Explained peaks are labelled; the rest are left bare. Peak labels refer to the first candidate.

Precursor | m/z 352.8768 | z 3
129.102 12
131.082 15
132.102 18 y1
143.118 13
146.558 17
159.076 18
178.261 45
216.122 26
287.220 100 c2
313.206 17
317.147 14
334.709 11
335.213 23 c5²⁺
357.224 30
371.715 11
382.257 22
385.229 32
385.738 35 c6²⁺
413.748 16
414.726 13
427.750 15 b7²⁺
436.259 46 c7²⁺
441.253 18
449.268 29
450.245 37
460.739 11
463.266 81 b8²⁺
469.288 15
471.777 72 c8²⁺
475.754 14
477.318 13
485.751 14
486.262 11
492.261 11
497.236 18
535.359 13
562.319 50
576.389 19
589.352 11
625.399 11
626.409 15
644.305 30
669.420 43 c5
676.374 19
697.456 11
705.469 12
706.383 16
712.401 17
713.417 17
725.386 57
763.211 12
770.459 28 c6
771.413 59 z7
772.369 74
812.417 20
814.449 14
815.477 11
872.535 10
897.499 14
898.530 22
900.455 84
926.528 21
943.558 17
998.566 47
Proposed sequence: IREPRTTAL 0.98
Mods: none; Calculated monoisotopic mass: 1055.6087 Da; Precursor error: -0.2 ppm; Cleavages seen: 5 of 8; Observed mass: 1055.609 Da

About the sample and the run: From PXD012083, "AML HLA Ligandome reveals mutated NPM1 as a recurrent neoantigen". Sample: Homo sapiens. Sample conditions: clinical group: acute myeloid leukemia; extract: HLA-bound peptides (immunoprecipitation). No protease digestion was performed before the peptides were measured. Frag. method: EThcD.